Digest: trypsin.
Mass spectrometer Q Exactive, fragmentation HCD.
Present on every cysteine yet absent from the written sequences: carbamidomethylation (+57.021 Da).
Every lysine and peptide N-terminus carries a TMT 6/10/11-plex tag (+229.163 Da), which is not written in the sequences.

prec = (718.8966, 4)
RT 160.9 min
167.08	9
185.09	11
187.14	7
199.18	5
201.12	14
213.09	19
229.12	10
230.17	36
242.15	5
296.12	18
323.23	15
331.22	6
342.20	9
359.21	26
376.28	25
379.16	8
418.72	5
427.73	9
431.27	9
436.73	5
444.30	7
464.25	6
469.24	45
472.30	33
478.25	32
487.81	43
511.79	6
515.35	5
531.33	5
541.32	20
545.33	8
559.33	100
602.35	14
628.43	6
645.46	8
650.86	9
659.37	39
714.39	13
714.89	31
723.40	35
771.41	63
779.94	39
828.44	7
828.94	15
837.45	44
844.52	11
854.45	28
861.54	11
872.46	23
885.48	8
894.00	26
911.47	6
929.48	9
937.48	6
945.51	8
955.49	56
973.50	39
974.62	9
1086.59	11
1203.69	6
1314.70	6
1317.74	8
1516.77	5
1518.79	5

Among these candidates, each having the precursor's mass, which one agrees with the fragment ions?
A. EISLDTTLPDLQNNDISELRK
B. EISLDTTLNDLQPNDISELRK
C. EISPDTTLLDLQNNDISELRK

Answer: C
Matches (b and y ions) = 19 for A, 14 for B and 24 for C.

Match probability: 99%
Peak assignments: int SP-18 (167.08), int SP (185.09), int IS (201.12), int PD (213.09), int LD (229.12), cleaved tag (230.17), int LQ (242.15), y(3)^2 (323.23), a(1) (331.22), int LLD (342.20), b(1) (359.21), y(1) (376.28), y(5)^2 (431.27), a(2) (444.30), b(2) (472.30), y(6)^2 (487.81), y(2)-17 (515.35), a(3) (531.33), b(3)-18 (541.32), y(7)^2 (545.33), b(3) (559.33), y(8)^2 (602.35), y(3)-17 (628.43), y(3) (645.46), y(9)-17^2 (650.86), y(9)^2 (659.37), precursor-18^4 (714.39), y(10)-17^2 (714.89), y(10)^2 (723.40), b(5) (771.41), y(11)^2 (779.94), y(12)-17^2 (828.94), y(12)^2 (837.45), y(5)-17 (844.52), b(6)-18 (854.45), y(5) (861.54), b(6) (872.46), y(13)-17^2 (885.48), y(13)^2 (894.00), a(7) (945.51), b(7)-18 (955.49), b(7) (973.50), y(6) (974.62), b(8) (1086.59), y(8) (1203.69), b(10) (1314.70), y(9) (1317.74)